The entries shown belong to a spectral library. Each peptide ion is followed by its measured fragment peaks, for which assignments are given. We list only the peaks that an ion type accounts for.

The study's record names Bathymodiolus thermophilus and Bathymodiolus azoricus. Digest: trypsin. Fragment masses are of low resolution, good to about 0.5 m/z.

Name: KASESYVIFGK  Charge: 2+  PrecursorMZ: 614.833
```
#1 204.21; 840 [y2]
#2 351.46; 2894 [y3]
#3 464.42; 1781 [y4]
#4 515.43; 1196 [y9++]
#5 563.50; 1611 [y5]
#6 605.75; 10000 [p-H2O++]
#7 726.55; 831 [y6]
#8 765.44; 1343 [b7]
#9 766.52; 632 [b7 M+1]
#10 813.62; 1957 [y7]
#11 878.54; 3396 [b8]
#12 879.55; 1066 [b8 M+1]
#13 942.62; 1131 [y8]
#14 1025.66; 2386 [b9]
#15 1026.61; 817 [b9 M+1]
#16 1029.57; 6283 [y9]
#17 1030.58; 2921 [y9 M+1]
#18 1082.62; 1547 [b10]
#19 1100.61; 5614 [y10]
#20 1101.60; 3582 [y10 M+1]
```
Confidence in the match: 99%

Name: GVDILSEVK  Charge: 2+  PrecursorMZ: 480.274
```
#1 157.13; 1437 [b2]
#2 228.18; 2815 [y2-H2O]
#3 246.28; 1085 [y2]
#4 272.21; 1422 [b3]
#5 357.39; 1936 [y3-H2O or a4]
#6 375.33; 1187 [y3]
#7 385.34; 2669 [b4]
#8 386.41; 587 [b4 M+1]
#9 402.34; 1026 [y7++]
#10 462.37; 9003 [y4]
#11 463.30; 1569 [y4 M+1]
#12 471.43; 8782 [p-H2O++]
#13 498.40; 2976 [b5]
#14 499.47; 572 [b5 M+1]
#15 575.40; 6788 [y5]
#16 576.34; 2097 [y5 M+1]
#17 585.43; 1466 [b6]
#18 688.49; 1730 [y6]
#19 689.45; 601 [y6 M+1]
#20 714.50; 762 [b7]
#21 803.50; 10000 [y7]
#22 804.49; 3107 [y7 M+1]
#23 813.52; 3167 [b8]
#24 814.51; 499 [b8 M+1]
```
Confidence in the match: 99%